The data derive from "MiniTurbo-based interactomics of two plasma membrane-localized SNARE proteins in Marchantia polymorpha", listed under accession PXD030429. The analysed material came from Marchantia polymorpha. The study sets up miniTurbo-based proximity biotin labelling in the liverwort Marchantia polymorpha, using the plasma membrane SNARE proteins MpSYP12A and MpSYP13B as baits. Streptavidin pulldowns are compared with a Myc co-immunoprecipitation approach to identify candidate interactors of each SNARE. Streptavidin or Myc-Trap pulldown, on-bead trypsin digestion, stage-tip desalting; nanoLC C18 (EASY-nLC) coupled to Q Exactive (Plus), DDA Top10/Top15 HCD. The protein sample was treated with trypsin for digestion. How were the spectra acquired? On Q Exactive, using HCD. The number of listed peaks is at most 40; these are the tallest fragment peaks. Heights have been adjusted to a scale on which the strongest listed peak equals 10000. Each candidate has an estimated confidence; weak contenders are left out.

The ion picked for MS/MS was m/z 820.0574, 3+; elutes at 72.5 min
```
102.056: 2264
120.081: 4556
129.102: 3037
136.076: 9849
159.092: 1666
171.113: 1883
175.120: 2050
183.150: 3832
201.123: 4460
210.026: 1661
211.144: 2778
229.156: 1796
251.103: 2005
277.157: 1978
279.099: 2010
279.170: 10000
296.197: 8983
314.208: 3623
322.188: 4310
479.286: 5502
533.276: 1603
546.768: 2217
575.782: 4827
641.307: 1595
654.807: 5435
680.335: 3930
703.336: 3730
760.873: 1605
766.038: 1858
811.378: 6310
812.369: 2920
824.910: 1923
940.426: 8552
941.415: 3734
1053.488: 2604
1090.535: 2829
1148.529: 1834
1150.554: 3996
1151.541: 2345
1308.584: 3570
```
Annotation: y1 = 175.120, y2 = 322.188, y5 = 680.335, y6 = 811.378, y7 = 940.426, y9 = 1150.554, y9++ = 575.782, y18++ = 1090.535, b2 = 279.099, b9++ = 546.768, b11++ = 654.807, b12++ = 703.336, a2 = 251.103, int(PI-CO) = 183.150, int(PI) = 211.144, immonium E = 102.056, immonium F = 120.081, immonium Y = 136.076
Putative IDs:
1. YDDSEKRVVSEPIEMTQEFR (0.90)
Mods: none
Formula: C105H164N28O38S
Precursor mass error: +0.9 ppm
Matched intensity: 52%
Bond coverage: 9 of 19
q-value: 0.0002
From protein: NADH dehydrogenase [ubiquinone] iron-sulfur protein 3 (NAD9, P34944)
Location: 156-175
Organism: Marchantia polymorpha
Observed mass: 2457.150 Da